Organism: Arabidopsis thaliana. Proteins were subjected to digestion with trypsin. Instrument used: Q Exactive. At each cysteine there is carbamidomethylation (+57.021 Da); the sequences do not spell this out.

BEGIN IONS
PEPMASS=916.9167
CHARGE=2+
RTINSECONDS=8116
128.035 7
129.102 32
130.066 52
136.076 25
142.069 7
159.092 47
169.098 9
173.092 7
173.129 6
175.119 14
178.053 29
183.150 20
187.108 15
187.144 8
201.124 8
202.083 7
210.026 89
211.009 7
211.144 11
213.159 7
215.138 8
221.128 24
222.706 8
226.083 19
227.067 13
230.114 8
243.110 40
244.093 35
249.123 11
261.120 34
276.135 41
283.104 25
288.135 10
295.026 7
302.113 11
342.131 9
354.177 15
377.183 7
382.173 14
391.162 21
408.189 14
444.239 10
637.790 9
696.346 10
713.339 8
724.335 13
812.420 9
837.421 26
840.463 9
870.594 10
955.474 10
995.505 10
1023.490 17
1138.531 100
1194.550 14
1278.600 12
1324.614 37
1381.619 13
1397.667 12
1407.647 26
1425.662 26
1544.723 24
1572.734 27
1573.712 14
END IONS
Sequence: GVERH[+15.9949]EIWDWTFQN
Probability: 0.55
Other possibilities: none
Neutral mass: 1831.819 Da
Fragment matches:
- b9, 1138.531
- imm W, 159.092
- y2-H2O, 243.110
- b10, 1324.614
- y2-NH3, 244.093
- y2, 261.120
- a2, 129.102
- b12, 1572.734
- b11, 1425.662
- b11-H2O, 1407.647
- b7, 837.421
- a12, 1544.723
- y3-NH3, 391.162
- b8, 1023.490
- y3, 408.189
- b6, 724.335
- a11, 1397.667
- a8, 995.505
- a6, 696.346
- b11++, 713.339
- internal TFQ, 377.183